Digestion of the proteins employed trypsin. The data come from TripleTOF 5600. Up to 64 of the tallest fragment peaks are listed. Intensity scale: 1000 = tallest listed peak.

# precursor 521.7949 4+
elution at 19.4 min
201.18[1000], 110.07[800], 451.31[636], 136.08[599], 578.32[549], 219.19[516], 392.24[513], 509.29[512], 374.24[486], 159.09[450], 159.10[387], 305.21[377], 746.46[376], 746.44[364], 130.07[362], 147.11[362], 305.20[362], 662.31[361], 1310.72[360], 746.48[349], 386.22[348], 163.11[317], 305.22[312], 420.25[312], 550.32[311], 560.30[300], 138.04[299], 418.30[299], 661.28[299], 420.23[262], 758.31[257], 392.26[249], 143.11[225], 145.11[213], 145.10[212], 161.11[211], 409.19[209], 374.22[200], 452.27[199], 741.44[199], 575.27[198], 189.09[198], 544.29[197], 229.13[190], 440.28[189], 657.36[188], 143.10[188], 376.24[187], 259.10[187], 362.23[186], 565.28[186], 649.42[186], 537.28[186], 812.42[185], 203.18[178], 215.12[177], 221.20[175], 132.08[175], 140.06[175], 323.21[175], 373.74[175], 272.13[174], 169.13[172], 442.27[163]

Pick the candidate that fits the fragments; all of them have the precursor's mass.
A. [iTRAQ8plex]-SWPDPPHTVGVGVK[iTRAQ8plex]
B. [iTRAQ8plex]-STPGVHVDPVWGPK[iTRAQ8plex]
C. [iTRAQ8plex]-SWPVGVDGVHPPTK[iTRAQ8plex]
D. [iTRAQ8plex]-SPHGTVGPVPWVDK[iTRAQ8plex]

[iTRAQ8plex]-SWPVGVDGVHPPTK[iTRAQ8plex], option C.

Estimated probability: 0.99
Peak assignments: 110.07 is Imm-H, 159.09 is Imm-W, 305.21 is intact tag, 373.74 is y4++, 392.24 is b1, 442.27 is y5++, 451.31 is y1, 550.32 is a2, 560.30 is b2-H2O, 578.32 is b2, 649.42 is y3, 657.36 is b3-H2O, 746.48 is y4, 1310.72 is y10